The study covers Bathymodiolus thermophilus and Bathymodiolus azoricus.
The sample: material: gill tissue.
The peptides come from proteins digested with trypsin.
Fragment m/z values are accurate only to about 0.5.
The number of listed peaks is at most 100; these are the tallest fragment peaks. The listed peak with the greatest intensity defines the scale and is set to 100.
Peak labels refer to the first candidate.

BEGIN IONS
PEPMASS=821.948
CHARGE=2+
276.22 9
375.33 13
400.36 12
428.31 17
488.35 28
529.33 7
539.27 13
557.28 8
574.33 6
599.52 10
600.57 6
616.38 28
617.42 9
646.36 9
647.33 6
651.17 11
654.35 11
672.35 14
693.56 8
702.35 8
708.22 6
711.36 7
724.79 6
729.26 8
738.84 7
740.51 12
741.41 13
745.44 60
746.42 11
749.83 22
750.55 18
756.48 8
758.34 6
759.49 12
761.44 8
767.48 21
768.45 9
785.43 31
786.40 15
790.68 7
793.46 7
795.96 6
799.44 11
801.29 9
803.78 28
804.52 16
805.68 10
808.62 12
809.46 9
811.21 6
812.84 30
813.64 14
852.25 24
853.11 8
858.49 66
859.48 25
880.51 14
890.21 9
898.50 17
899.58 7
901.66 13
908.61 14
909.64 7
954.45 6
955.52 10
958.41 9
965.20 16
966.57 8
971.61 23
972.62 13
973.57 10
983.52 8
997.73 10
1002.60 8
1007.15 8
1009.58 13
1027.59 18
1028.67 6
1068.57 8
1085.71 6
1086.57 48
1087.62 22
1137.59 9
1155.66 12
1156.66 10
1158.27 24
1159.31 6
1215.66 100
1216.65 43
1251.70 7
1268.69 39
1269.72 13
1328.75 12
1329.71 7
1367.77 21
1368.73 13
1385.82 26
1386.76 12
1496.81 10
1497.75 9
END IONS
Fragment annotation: y2 = 276.22, y3 = 375.33, y4 = 488.35, y5 = 616.38, y6 = 745.44, y7 = 858.49, y8 = 971.61, y9 = 1086.57, y10 = 1215.66, y11 = 1328.75, y12 = 1385.82, y12++ = 693.56, b5 = 428.31, b6 = 557.28, b7 = 672.35, b8 = 785.43, b9 = 898.50, b10 = 1027.59, b11 = 1155.66, b12 = 1268.69, b13 = 1367.77, b14 = 1496.81, y9-H2O = 1068.57, b6-H2O = 539.27, b7-H2O = 654.35, b8-H2O = 767.48, b9-H2O = 880.51, b10-H2O = 1009.58, b11-H2O = 1137.59, b12-NH3 = 1251.70, a5 = 400.36, a6 = 529.33, precursor-H2O++ = 812.84, y5 M+1 = 617.42, y6 M+1 = 746.42, b8-H2O M+1 = 768.45, b8 M+1 = 786.40, y7 M+1 = 859.48, b9 M+1 = 899.58, y8 M+1 = 972.62, b10 M+1 = 1028.67, y9 M+1 = 1087.62, b11 M+1 = 1156.66, y10 M+1 = 1216.65, b12 M+1 = 1269.72, y11 M+1 = 1329.71, y12 M+1 = 1386.76, b14 M+1 = 1497.75
Suggested sequence: SGIGIEDILEQIVEK - 99%
Elemental formula: C72H123N17O26
Theoretical neutral mass: 1641.8825 Da
Bonds covered: 12 of 14
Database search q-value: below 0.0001
Measured neutral mass: 1641.881 Da